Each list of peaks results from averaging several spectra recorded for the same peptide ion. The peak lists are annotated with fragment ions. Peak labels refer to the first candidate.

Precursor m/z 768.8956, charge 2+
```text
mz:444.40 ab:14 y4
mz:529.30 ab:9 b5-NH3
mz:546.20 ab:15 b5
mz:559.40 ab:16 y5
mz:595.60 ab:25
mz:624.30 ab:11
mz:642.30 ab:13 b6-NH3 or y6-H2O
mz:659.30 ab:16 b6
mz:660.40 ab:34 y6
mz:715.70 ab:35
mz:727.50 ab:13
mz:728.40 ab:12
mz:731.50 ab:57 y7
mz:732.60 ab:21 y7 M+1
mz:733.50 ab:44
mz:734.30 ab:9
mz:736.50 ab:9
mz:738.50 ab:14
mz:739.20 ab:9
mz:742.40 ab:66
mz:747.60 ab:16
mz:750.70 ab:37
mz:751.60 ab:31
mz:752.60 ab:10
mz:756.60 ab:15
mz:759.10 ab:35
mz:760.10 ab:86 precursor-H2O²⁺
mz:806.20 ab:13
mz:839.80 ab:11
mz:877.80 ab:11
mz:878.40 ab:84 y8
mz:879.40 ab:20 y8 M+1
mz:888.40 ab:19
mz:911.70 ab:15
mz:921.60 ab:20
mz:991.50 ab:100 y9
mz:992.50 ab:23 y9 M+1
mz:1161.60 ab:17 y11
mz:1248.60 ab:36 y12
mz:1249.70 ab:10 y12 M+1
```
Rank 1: C[+57.0215]QSGILFATDVVAR
Confidence: very strong, 99%
Modifications: carbamidomethylation on C1
Elemental formula: C66H109N19O21S
Intensity explained: 54%
Bond coverage: 8 of 13
Protein match: ATP-dependent RNA helicase mss116, mitochondrial (mss116, O13622)
Protein positions: 342-355
Order taken from the database: C1-Q2, G4-I5, V11-R14

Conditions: The biological material was derived from Schizosaccharomyces pombe. Acquired with CID fragmentation. Fragment tolerance: 0.5 m/z.